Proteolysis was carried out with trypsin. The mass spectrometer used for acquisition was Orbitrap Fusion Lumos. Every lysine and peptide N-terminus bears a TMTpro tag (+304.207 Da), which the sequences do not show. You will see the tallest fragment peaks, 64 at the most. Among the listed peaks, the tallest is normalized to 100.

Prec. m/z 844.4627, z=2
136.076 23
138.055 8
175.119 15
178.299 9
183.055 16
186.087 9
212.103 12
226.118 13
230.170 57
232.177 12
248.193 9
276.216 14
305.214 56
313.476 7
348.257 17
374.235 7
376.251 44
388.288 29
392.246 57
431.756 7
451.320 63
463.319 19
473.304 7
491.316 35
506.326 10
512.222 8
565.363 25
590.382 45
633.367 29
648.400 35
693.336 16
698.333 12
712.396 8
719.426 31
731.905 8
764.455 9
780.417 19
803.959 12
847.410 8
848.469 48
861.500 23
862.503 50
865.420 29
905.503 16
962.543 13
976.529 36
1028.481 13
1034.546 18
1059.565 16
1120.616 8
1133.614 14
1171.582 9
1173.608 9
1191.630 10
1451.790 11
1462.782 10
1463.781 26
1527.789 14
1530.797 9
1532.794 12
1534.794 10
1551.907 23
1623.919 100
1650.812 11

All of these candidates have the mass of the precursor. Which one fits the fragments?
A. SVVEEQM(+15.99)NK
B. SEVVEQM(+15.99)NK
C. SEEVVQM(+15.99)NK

The answer is SVVEEQM(+15.99)NK, option A. Looking at matched b and y ions, we get 9 for A, 7 for B and 6 for C.

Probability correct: 99%
Interpreted peaks:
451.320: y1
565.363: y2
712.396: y3
392.246: b1
491.316: b2
590.382: b3
719.426: b4
848.469: b5
976.529: b6
648.400: y3-CH4SO
905.503: y5-CH4SO
1034.546: y6-CH4SO
1133.614: y7-CH4SO
473.304: b2-H2O
1059.565: b7-CH4SO
1173.608: b8-CH4SO
463.319: a2
305.214: cleaved tag